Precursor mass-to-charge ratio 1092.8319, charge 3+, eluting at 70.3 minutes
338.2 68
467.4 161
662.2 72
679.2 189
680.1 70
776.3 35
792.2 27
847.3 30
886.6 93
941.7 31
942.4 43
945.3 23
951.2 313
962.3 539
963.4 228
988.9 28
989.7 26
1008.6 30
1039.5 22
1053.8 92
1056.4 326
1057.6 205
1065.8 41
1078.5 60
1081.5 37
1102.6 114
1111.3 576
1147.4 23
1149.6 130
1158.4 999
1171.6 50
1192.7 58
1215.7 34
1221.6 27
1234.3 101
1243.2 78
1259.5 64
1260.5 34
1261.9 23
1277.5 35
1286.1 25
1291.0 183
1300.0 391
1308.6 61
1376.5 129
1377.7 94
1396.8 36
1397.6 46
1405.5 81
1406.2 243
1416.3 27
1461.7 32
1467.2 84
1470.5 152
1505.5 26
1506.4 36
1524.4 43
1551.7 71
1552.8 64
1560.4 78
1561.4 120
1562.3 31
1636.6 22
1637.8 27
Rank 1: (tmt)-DTSENADGQNDENK(tmt)EDYTIPDEYR
Probability correct: 99%
Theoretical neutral mass: 3275.4744 Da
Precursor error: -0.2 ppm
Share of listed intensity explained: 70%
From protein: Matrin-3 (Matr3, Q8K310)
Species: Mus musculus
Residues whose order the peaks leave open: D1-T2, S3-N5, G8-Q9, N13-K14, P20-D21
Annotation:
- 679.2: y5
- 792.2: y6 +I
- 1056.4: y8 +YT
- 1171.6: y9 +D
- 886.6: y12²⁺ +NK(tmt)E
- 951.2: y13²⁺ +E
- 1008.6: y14²⁺ +D
- 1065.8: y15²⁺ +N
- 1158.4: y17²⁺ +GQ
- 1215.7: y18²⁺ +D
- 1416.3: y22²⁺
- 776.3: b5
- 847.3: b6 +A
- 962.3: b7 +D
- 1147.4: b9 +GQ
- 1376.5: b11 +ND
- 1505.5: b12 +E
- 988.9: b14²⁺ +NK(tmt)
- 1053.8: b15²⁺ +E
- 1111.3: b16²⁺ +D
- 1192.7: b17²⁺ +Y
- 1243.2: b18²⁺ +T
- 1300.0: b19²⁺ +I
- 1405.5: b21²⁺ +PD
- 1470.5: b22²⁺ +E
- 1551.7: b23²⁺ +Y
- 945.3: b7-NH3
- 1234.3: b18-H2O²⁺ or b18-NH3²⁺
- 1291.0: b19-NH3²⁺ or b19-H2O²⁺
- 680.1: y5+i
- 963.4: b7+i

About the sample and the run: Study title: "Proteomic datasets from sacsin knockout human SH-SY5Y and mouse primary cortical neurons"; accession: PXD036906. The biological source of the sample is Mus musculus. The sample was digested using trypsin. The method of fragmentation was CID. Expect fragment mass errors of up to 0.5 m/z.